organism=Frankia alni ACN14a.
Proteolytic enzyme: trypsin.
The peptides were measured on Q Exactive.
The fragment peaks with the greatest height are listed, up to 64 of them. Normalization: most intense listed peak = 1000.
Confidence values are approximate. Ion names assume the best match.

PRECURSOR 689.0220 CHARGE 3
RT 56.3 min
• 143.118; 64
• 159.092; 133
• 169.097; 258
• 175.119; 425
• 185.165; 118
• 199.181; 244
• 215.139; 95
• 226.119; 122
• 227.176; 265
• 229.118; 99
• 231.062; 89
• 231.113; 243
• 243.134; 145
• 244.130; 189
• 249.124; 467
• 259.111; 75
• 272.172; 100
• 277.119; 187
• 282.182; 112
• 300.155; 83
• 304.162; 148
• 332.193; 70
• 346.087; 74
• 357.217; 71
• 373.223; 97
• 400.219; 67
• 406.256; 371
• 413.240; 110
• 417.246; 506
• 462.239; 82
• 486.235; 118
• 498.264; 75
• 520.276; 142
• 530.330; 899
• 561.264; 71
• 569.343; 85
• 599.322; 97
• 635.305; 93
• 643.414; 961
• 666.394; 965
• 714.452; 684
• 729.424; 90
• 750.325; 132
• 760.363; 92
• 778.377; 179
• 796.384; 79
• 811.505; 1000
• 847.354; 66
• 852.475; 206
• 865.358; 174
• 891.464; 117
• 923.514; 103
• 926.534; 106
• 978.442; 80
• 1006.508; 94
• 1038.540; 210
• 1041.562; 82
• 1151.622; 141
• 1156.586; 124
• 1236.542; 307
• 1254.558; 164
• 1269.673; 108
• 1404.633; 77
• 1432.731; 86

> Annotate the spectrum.
y1 (175.119); y2 (304.162); y3 (417.246); y4 (530.330); y5 (643.414); y6 (714.452); y7 (811.505); y7++ (406.256); y8 (926.534); y9 (1041.562); y10 (1156.586); y11 (1269.673); y12 (1432.731); b2 (277.119); b6 (796.384); b10 (1254.558); y3-NH3 (400.219); b2-H2O (259.111); b6-H2O (778.377); b7-H2O (891.464); b9-H2O++ (561.264); b10-H2O (1236.542); b12-H2O (1404.633); a2 (249.124); PA internal (169.097); LE-CO internal (215.139); ID internal (229.118); DD internal (231.062); LE internal (243.134); DK internal (244.130); PAL internal (282.182); DDD internal (346.087); IDK internal (357.217); IDKY internal (520.276)

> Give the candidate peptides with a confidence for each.
EFIDKYLDDDPALLLER
Certainty: secure, 99%
Apparently also in the isolation window: LLIDAWPPVPTR/2 at m/z 689.40, with b2 (227.176); y3 (373.223); y5 (569.343); y6 (666.394); y7 (852.475); y8 (923.514); y9 (1038.540); y10 (1151.622)